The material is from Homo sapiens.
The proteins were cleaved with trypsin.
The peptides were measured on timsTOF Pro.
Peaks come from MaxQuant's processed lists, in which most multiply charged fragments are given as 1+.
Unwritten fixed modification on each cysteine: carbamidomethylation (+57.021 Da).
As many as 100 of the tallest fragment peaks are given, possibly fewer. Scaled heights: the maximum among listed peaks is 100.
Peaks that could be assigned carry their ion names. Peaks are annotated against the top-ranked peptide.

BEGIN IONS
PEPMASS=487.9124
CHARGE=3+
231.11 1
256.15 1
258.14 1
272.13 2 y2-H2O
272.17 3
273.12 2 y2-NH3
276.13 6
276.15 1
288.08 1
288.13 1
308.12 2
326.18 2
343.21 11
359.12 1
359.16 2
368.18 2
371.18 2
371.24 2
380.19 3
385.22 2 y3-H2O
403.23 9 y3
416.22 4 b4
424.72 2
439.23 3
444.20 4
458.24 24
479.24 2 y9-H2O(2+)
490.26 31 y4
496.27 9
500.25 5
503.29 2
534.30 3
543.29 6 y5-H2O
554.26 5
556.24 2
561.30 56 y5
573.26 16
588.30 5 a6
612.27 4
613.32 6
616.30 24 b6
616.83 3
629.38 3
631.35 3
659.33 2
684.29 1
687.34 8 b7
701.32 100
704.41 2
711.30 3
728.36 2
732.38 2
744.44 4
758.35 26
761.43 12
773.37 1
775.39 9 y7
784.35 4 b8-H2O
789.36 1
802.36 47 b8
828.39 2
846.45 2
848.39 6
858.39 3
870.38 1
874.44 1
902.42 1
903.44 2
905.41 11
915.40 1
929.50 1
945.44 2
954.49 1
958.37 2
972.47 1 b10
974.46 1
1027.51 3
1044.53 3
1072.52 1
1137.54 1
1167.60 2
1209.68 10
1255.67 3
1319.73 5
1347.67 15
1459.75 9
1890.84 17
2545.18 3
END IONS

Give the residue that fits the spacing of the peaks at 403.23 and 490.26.
The gap amounts to 87.03; the matching residue is serine (S) at residue mass 87.03.

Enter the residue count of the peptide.
The peptide has 14 residues.

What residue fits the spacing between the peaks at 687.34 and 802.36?
The observed gap, 115.02, agrees with the residue mass of aspartate (D), 115.03.

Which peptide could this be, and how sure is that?
KATDAEADVASLN(+0.98)R
Estimated confidence: 98%

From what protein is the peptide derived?
Tropomyosin beta chain (TPM2, P07951), residues 77 to 90 (not unique: other genes encoding it, 1).